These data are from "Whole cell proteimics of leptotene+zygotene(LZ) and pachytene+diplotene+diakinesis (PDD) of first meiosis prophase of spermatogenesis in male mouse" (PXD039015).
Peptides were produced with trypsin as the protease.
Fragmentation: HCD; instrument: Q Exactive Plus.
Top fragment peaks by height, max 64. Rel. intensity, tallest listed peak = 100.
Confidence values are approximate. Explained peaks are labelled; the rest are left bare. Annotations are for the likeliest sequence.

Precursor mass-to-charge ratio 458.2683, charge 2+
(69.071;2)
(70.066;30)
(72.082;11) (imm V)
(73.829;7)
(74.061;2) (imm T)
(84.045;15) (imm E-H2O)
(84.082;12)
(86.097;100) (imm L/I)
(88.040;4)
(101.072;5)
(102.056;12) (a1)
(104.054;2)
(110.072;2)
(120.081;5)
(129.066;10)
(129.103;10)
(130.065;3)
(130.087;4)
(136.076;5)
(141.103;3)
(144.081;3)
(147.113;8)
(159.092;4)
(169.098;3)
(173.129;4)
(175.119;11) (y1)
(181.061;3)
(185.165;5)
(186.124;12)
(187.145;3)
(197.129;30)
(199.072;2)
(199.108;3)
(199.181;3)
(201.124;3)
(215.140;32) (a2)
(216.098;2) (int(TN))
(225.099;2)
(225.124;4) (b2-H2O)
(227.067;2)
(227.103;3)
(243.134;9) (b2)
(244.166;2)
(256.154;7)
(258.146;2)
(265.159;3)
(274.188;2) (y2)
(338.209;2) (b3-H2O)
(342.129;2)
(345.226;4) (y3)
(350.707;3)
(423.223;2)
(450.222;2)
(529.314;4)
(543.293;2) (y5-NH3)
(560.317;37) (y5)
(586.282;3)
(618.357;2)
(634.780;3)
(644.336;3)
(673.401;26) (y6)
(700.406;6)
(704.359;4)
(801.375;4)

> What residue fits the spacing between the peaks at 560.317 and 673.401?
Subtraction gives 113.084, which matches the residue mass of leucine or isoleucine (L/I) (113.084).

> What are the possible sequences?
EIITNAVR
Confidence in the match: probable, 95%

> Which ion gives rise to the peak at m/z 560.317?
m/z 560.317 is assigned as y5, that is, the last 5 residues (TNAVR), charge 1+.

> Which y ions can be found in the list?
y1, y2, y3, y5 and y6.

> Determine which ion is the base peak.
m/z 86.097 = imm L/I; the immonium ion of leucine or isoleucine.

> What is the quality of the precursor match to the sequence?
The calculated m/z equals 458.2665; accordingly, the error equals +3.8 ppm.